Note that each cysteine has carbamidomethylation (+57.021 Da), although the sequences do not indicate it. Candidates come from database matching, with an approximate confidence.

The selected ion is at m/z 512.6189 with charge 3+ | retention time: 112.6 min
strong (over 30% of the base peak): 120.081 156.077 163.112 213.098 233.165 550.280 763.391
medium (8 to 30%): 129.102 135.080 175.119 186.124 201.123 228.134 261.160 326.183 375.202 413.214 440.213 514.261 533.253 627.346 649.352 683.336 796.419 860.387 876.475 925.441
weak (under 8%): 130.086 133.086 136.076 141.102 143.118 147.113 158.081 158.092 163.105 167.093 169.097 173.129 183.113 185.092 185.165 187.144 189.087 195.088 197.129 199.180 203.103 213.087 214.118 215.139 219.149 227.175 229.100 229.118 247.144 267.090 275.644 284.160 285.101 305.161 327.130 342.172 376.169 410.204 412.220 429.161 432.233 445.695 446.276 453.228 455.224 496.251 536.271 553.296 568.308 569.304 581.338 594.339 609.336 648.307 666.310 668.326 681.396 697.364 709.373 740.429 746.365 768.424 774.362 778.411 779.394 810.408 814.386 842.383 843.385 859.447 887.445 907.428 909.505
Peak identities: 156.077 [y1] | 195.088 [y2-H2O] | 201.123 [a2] | 213.098 [y2] | 229.118 [b2] | 326.183 [y3] | 327.130 [internal PDN] | 342.172 [b6++] | 413.214 [y4] | 440.213 [internal PDNL] | 455.224 [internal KPDN] | 496.251 [y5-H2O] | 514.261 [y5] | 553.296 [internal PDNLL] | 609.336 [y6-H2O] | 627.346 [y6] | 666.310 [b6-NH3] | 683.336 [b6] | 740.429 [y7] | 768.424 [parent++] | 778.411 [b7-H2O] | 779.394 [b7-NH3] | 796.419 [b7] | 909.505 [b8]
Possible identities:
1. DLKPDNLLITSLGH (0.98)
PTMs: none; Molecular formula: C68H114N18O22; Matched intensity: 25%; Cleavages seen: 9 of 13; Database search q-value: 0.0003; Observed mass: 1534.835 Da; Order taken from the database: D1-L2, K3-N6

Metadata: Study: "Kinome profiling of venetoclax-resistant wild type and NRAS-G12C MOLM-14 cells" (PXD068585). Source organism: Homo sapiens. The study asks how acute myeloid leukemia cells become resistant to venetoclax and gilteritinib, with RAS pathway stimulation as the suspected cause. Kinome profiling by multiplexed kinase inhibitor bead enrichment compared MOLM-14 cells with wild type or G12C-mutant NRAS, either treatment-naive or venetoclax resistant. Recorded for this sample: strain: MOLM-14; material: cells; genotype: NRAS G12C; extract: multiplexed kinase inhibitor bead enrichment. Proteins were digested with trypsin. Note that the data were acquired on Q Exactive HF with HCD fragmentation.